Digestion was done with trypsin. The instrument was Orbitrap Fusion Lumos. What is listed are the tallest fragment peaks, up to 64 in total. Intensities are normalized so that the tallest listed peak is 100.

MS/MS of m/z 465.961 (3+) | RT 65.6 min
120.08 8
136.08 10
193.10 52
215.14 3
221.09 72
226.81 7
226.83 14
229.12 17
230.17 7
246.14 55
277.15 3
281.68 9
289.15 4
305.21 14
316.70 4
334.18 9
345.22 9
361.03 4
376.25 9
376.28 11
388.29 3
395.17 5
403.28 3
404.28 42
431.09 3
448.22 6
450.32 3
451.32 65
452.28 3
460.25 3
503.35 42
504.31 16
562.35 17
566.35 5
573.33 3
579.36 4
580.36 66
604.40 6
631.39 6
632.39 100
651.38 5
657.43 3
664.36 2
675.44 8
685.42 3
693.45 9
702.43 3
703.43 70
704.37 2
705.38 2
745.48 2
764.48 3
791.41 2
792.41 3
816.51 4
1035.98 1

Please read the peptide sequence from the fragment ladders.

The precursor appears at m/z 465.961 with charge 3+; its neutral mass is 1394.861 Da.

y ladder (C-terminus first), start = water + proton (19.018):
y1 451.32: +432.30 = K(+304.21)
y2 580.36: +129.04 = E
y3 693.45: +113.09 = L/I
y4 764.48: +71.03 = A
Gap between the last y ion and the whole peptide (MH+): 631.39 = a stretch of undetermined residues

Series: b; read from: N-terminus; start: a proton (1.007):
b1 404.28: +403.27 = V with the terminal +304.21
b2 503.35: +99.07 = V
b3 632.39: +129.04 = E
b4 703.43: +71.04 = A
b5 816.51: +113.08 = L/I
Going from the last b ion to the whole peptide (MH+ minus water): 561.35 = maybe E + K(+304.21); order not shown

(tmtpro)-VVEALEK(tmtpro), calculated mass 1394.863 Da, is the peptide that was matched. Note that the steps do not separate L from I.

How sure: firm, 99%
Peak identities: 632.39 (b3); 703.43 (b4); 580.36 (y2); 451.32 (y1); 503.35 (b2); 404.28 (b1); 229.12 (internal-VE); 562.35 (y2-H2O); 305.21 (tag ion); 376.28 (a1); 693.45 (y3); 281.68 (y2-H2O(2+)); 675.44 (y3-H2O); 604.40 (a3); 816.51 (b5); 764.48 (y4); 685.42 (b4-H2O)
Looks chimeric with: (tmtpro)-AQVSMLDGIR/3 at m/z 465.26, with 345.22 (y3); 460.25 (y4); 504.31 (b2); 573.33 (y5); 704.37 (y6); 791.41 (y7)